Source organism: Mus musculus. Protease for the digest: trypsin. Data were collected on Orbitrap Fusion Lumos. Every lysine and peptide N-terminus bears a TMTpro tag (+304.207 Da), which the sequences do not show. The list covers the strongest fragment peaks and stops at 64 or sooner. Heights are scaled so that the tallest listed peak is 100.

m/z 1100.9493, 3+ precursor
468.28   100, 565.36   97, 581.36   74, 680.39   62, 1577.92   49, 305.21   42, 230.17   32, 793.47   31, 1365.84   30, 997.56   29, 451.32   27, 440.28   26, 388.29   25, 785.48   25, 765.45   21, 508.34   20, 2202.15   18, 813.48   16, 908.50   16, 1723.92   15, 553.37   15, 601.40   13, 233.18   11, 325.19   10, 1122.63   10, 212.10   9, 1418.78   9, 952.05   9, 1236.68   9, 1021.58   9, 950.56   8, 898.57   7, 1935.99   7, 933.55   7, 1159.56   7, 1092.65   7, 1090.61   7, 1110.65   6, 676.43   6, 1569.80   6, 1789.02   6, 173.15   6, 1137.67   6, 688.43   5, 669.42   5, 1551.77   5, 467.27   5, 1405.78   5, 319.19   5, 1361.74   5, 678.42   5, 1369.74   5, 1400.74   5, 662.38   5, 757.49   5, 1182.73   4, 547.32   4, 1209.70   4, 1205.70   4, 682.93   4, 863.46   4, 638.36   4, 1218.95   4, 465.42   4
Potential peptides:
1) YLPSPAKPDPNLYNTLDLN[Deamidated]GGK: 0.99
Elemental formula: C132[13C]21H241N29[15N]6O44
Mass error: +1.1 ppm
Backbone bonds with an ion: 16 of 21
Organism: Mus musculus
Measured neutral mass: 3299.826 Da
Order not fixed by the main ion series: P5-K7, P8-D9, P10-N11, L12-Y13
Labelled peaks:
468.28   100 [b1], 565.36   97 [y3], 581.36   74 [b2], 680.39   62 [y4], 1577.92   49 [b9], 305.21   42 [tag ion], 230.17   32 [n/a], 793.47   31 [y5], 1365.84   30 [b7], 997.56   29 [n/a], 451.32   27 [y1], 440.28   26 [a1], 388.29   25 [n/a], 785.48   25 [PSPAK internal], 765.45   21 [b4], 508.34   20 [y2], 2202.15   18 [n/a], 813.48   16 [PAKPD internal], 908.50   16 [y6], 1723.92   15 [y13], 553.37   15 [a2], 601.40   13 [PAK internal], 233.18   11 [n/a], 325.19   10 [PNL internal], 1122.63   10 [y8], 212.10   9 [PN internal], 1418.78   9 [n/a], 952.05   9 [n/a], 1236.68   9 [y9], 1021.58   9 [y7], 950.56   8 [n/a], 898.57   7 [n/a], 1935.99   7 [y15], 933.55   7 [n/a], 1159.56   7 [n/a], 1092.65   7 [n/a], 1090.61   7 [n/a], 1110.65   6 [n/a], 676.43   6 [n/a], 1569.80   6 [n/a], 1789.02   6 [b11], 173.15   6 [n/a], 1137.67   6 [n/a], 688.43   5 [n/a], 669.42   5 [n/a], 1551.77   5 [n/a], 467.27   5 [n/a], 1405.78   5 [n/a], 319.19   5 [n/a], 1361.74   5 [n/a], 678.42   5 [b3], 1369.74   5 [n/a], 1400.74   5 [n/a], 662.38   5 [y4-H2O], 757.49   5 [n/a], 1182.73   4 [n/a], 547.32   4 [n/a], 1209.70   4 [n/a], 1205.70   4 [n/a], 682.93   4 [n/a], 863.46   4 [n/a], 638.36   4 [n/a], 1218.95   4 [n/a], 465.42   4 [n/a]